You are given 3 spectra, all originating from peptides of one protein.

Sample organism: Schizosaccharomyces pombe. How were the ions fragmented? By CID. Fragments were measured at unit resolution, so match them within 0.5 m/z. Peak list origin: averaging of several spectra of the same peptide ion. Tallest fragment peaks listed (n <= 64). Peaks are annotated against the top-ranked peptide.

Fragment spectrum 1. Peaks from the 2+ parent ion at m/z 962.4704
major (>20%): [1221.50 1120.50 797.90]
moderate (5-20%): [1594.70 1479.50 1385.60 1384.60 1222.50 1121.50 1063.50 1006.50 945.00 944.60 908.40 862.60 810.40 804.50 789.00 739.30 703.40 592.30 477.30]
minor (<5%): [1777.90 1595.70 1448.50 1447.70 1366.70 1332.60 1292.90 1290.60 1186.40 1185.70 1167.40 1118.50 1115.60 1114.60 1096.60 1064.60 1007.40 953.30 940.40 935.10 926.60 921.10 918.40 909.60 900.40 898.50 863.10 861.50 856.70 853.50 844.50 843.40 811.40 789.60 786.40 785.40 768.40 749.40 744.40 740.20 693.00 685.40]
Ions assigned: 477.30 = y4, 592.30 = y5, 739.30 = y6, 810.40 = y7, 1006.50 = y9, 1063.50 = y10, 1120.50 = y11, 1221.50 = y12, 1384.60 = y13, 693.00 = y13^2, 1594.70 = y15, 797.90 = y15^2, 862.60 = y16^2, 703.40 = b6, 804.50 = b7, 861.50 = b8, 918.40 = b9, 1114.60 = b11, 1185.70 = b12, 1332.60 = b13, 1447.70 = b14, 1777.90 = b17, 1366.70 = y13-H2O, 789.00 = y15-H2O^2, 685.40 = b6-H2O, 786.40 = b7-H2O, 843.40 = b8-H2O, 900.40 = b9-H2O, 1096.60 = b11-H2O, 740.20 = y6 13C, 811.40 = y7 13C, 1007.40 = y9 13C, 1064.60 = y10 13C, 1115.60 = b11 13C, 1121.50 = y11 13C, 1222.50 = y12 13C, 1385.60 = y13 13C, 1448.50 = b14 13C, 1595.70 = y15 13C
Best hit: SIEPIYTGGPVAFDSNEK (prob. 0.99)

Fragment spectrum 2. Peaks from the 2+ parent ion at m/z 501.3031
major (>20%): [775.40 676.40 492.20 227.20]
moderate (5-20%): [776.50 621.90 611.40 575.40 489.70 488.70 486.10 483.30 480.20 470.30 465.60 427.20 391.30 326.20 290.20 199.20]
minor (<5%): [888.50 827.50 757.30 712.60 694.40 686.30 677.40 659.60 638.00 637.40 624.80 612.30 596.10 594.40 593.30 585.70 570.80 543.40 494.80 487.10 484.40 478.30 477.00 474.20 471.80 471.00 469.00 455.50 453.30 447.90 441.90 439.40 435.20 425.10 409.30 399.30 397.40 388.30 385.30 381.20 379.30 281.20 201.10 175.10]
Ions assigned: 175.10 = y1, 290.20 = y2, 391.30 = y3, 575.40 = y5, 676.40 = y6, 775.40 = y7, 888.50 = y8, 227.20 = b2, 326.20 = b3, 427.20 = b4, 611.40 = b6, 712.60 = b7, 827.50 = b8, 409.30 = b4-H2O, 480.20 = b5-H2O, 694.40 = b7-H2O, 199.20 = a2, 470.30 = a5, 492.20 = prec-H2O^2, 612.30 = b6 13C, 677.40 = y6 13C, 776.50 = y7 13C
Best hit: ILVTALTDR (prob. 0.99)

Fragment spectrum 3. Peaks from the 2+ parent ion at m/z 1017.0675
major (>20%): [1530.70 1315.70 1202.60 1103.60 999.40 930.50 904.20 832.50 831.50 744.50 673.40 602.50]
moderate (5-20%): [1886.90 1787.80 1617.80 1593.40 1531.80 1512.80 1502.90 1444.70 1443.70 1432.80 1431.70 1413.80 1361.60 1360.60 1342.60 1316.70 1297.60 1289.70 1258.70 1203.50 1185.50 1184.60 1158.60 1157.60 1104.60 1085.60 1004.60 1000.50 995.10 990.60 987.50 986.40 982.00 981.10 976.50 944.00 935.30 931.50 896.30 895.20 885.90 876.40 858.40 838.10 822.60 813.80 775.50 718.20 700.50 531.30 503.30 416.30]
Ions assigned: 416.30 = y4, 531.30 = y5, 602.50 = y6, 673.40 = y7, 744.50 = y8, 831.50 = y9, 930.50 = y10, 1157.60 = y12, 1258.70 = y13, 1315.70 = y14, 1443.70 = y15, 1530.70 = y16, 822.60 = y17^2, 904.20 = y18^2, 503.30 = b4, 718.20 = b6, 775.50 = b7, 876.40 = b8, 1004.60 = b9, 1103.60 = b10, 1202.60 = b11, 1289.70 = b12, 1360.60 = b13, 1431.70 = b14, 1502.90 = b15, 1617.80 = b16, 1787.80 = b18, 1886.90 = b19, 1297.60 = y14-H2O, 1512.80 = y16-H2O, 895.20 = y18-H2O^2, 700.50 = b6-H2O, 858.40 = b8-H2O, 986.40 = b9-H2O, 1085.60 = b10-H2O, 1184.60 = b11-H2O, 1342.60 = b13-H2O, 1413.80 = b14-H2O, 976.50 = a9, 832.50 = y9 13C, 931.50 = y10 13C, 1104.60 = b10 13C, 1158.60 = y12 13C, 1185.50 = b11-H2O 13C, 1203.50 = b11 13C, 1316.70 = y14 13C, 1361.60 = b13 13C, 1432.80 = b14 13C, 1444.70 = y15 13C, 1531.80 = y16 13C
Best hit: LIYISQGTQVVSAAADGLVK (prob. 0.99)

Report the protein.
Probable U3 small nucleolar RNA-associated protein 13 (utp13, Q9USN3).

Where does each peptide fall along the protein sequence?
SIEPIYTGGPVAFDSNEK (15-32), ILVTALTDR (33-41), LIYISQGTQVVSAAADGLVK (555-574).

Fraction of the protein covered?
In residues: 47 of 777, or 6%.